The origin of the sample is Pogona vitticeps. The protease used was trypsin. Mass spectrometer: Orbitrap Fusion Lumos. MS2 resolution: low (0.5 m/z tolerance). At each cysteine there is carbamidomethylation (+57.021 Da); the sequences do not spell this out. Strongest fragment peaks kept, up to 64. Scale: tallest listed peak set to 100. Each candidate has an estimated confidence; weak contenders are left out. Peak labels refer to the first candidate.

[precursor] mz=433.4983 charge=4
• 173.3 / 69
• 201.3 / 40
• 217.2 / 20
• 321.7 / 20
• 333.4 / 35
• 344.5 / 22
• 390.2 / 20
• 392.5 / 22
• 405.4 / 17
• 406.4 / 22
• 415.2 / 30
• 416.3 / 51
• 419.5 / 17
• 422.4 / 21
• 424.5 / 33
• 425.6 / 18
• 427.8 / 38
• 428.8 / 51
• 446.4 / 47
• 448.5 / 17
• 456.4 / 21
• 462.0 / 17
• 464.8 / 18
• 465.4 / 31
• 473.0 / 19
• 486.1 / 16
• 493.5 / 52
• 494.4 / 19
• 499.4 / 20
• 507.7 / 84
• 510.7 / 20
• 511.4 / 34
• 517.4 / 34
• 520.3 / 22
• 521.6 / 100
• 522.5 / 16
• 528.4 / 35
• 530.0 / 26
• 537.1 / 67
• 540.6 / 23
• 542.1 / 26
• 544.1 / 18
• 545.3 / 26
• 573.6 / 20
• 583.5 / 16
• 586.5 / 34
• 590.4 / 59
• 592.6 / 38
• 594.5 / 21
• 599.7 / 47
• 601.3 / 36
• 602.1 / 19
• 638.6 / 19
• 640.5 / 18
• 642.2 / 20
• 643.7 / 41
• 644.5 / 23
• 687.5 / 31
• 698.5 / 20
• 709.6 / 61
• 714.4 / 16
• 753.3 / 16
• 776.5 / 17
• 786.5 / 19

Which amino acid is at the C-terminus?
Lysine, K.

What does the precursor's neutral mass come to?
1729.964 Da, calculated as (m/z − 1.00728) × 4.

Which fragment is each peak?
173.3: a2 | 201.3: b2 | 333.4: y3 | 415.2: y8 2+ | 446.4: y4 | 511.4: y14 3+ | 545.3: y5 or b10 2+ | 586.5: y11 2+ | 643.7: b12 2+ | 709.6: y13 2+

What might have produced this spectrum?
TVIMDKSKGEPVISVK
Probability correct: 99%

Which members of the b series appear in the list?
b2 and b12.

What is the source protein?
Scaffold attachment factor B1-like isoform X1 (LOC110079251, A0A6J0TMR0), residues 619 to 634.